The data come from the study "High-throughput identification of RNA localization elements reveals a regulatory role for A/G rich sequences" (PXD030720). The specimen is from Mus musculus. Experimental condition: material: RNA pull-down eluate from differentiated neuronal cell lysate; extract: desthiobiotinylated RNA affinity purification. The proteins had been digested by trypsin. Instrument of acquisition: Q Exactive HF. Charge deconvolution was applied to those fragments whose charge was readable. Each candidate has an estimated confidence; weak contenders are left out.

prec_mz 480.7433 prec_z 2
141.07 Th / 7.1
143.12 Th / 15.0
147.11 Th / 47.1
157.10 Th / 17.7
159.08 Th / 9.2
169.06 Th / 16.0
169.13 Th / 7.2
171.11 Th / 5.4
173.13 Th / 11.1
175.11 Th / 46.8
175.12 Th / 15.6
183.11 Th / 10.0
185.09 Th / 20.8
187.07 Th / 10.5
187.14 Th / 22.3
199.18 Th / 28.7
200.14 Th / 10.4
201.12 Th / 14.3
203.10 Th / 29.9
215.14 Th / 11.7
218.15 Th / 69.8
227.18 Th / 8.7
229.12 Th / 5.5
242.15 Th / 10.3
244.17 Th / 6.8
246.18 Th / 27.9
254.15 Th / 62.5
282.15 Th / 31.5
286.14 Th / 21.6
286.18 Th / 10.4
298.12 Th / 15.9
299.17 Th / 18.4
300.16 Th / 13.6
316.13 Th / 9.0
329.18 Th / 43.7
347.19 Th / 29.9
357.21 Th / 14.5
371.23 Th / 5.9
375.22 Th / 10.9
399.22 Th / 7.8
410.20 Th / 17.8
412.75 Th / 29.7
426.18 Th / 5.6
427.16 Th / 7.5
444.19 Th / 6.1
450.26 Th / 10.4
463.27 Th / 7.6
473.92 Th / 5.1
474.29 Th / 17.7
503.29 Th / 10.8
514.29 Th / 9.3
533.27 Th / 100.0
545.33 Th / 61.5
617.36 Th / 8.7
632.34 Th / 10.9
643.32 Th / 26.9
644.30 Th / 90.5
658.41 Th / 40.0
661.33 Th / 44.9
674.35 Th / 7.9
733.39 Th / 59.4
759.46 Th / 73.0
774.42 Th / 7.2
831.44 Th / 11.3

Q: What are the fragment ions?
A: y1 at 147.11; y2 at 218.15; y3 at 347.19; y4 at 533.27; y5 at 661.33; y6 at 774.42; y7 at 831.44; b2 at 187.07; b3 at 300.16; y2-H2O at 200.14; y2-NH3 at 201.12; y3-H2O at 329.18; y5-H2O at 643.32; y5-NH3 at 644.30; b2-H2O at 169.06; b3-H2O at 282.15; b4-H2O at 410.20; a2 at 159.08; internal GI-CO at 143.12; internal GI at 171.11; internal IQ at 242.15; internal WE-H2O at 298.12; internal GIQ at 299.17; internal WE at 316.13; internal QWE-H2O at 426.18; internal QWE at 444.19

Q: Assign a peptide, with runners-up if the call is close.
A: EGIQWEAK
Reliability: 99%

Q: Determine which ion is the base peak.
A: m/z 533.27 is identified as y4, representing the last 4 residues (WEAK), charge 1+.

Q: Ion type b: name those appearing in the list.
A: b2 and b3.